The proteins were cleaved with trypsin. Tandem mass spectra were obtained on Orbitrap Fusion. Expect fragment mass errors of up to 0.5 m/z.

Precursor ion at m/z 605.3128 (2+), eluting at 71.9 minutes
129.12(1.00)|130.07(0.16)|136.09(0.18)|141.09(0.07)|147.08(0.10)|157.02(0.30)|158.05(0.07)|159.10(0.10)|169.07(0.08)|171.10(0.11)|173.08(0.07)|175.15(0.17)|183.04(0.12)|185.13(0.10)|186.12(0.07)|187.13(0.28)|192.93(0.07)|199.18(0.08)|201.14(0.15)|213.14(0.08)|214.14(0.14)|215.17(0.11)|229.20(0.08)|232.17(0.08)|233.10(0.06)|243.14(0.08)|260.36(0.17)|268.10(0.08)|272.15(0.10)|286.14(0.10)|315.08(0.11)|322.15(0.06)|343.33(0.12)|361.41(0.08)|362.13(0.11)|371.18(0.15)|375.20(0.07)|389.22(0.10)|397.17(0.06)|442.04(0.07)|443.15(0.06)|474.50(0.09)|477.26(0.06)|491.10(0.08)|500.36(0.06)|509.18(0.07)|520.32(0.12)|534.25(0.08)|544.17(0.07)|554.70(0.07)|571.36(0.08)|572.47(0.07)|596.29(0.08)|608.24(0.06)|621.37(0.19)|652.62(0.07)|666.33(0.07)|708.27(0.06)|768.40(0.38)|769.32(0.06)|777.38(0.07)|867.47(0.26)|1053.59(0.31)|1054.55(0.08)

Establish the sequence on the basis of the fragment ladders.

The neutral mass is 1208.611 Da for the 2+ precursor at m/z 605.3128.

y ions, from the C-terminus, starting at water plus a proton (19.018):
y1 147.08: +128.06 = K/Q
y2 260.36: +113.28 = L/I
y3 389.22: +128.86 = E
y4 520.32: +131.10 = M
y5 621.37: +101.05 = T
y6 768.40: +147.03 = F
y7 867.47: +99.07 = V
y? 1053.59: +186.12 = possibly W, or A + D, or E + G, or S + V (order not shown)
Step from the last y ion to MH+: 156.03 = possibly R, or G + V (order not shown)

b fragments, read from the N-terminus, starting with one proton (1.007):
b? 157.02: +156.01 = possibly R, or G + V (order not shown)
b? 214.14: +57.12 = G
b? 343.33: +129.19 = E

Putting the steps together: [156.01]GEVFTMEL(K/Q). This is not a full sequence. Any L could be I.

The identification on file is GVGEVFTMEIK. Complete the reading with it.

156.01: GV, 156.090 by calculation
The whole peptide comes to 1208.611 Da, against 1208.611 measured.

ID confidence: secure
Peaks accounted for:
* 129.12 = a2
* 147.08 = y1
* 157.02 = b2
* 214.14 = b3
* 243.14 = y2-17
* 260.36 = y2
* 343.33 = b4
* 371.18 = y3-18
* 389.22 = y3
* 520.32 = y4
* 571.36 = b6-18
* 596.29 = parent-18^2+
* 621.37 = y5
* 768.40 = y6
* 769.32 = y6 isotope
* 867.47 = y7
* 1053.59 = y9
* 1054.55 = y9 isotope